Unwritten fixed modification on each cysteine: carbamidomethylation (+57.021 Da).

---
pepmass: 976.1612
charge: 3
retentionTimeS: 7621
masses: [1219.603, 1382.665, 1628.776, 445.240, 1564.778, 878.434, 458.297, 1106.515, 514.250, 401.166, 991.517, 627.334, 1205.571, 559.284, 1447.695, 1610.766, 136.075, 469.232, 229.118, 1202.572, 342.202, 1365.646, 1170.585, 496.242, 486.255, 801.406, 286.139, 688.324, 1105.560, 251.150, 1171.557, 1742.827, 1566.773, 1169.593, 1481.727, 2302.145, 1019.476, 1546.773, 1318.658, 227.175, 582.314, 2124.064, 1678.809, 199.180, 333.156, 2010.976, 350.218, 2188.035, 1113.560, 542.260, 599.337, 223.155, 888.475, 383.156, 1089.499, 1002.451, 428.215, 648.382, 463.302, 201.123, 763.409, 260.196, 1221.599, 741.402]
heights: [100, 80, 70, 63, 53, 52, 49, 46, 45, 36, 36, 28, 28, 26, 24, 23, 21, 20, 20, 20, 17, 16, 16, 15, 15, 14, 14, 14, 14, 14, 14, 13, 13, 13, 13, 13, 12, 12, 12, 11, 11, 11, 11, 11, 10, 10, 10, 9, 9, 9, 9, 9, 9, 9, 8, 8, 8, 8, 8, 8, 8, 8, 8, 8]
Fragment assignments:
ion	m/z
y4	458.297
b5	514.250
b4	401.166
b6	627.334
y15-17	1610.766
y6-17(2+)	342.202
b5-18	496.242
a5	486.255
b3	286.139
y11	1169.593
internal-NFA	333.156
a6	599.337
b4-18	383.156
y2	260.196
Proposed sequence: GDLDLIILNFANPDM(ox)VGHSGMLEPTIK (confidence 75%) / GDLDLIILNFANPDMVGHSGM(ox)LEPTIK (confidence 15%)
The site of the modification is ambiguous.
Source protein: 2,3-bisphosphoglycerate-independent phosphoglycerate mutase (gpmI, P64269)
Protein positions: 384-410
Precursor neutral mass: 2925.462 Da

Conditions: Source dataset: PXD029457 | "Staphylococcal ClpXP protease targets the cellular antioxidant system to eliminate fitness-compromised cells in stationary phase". Origin (species): Staphylococcus aureus. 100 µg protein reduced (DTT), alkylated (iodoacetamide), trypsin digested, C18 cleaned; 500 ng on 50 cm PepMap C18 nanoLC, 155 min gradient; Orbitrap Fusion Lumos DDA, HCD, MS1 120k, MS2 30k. Protein cleavage by trypsin. Instrument for these spectra: Orbitrap Fusion Lumos.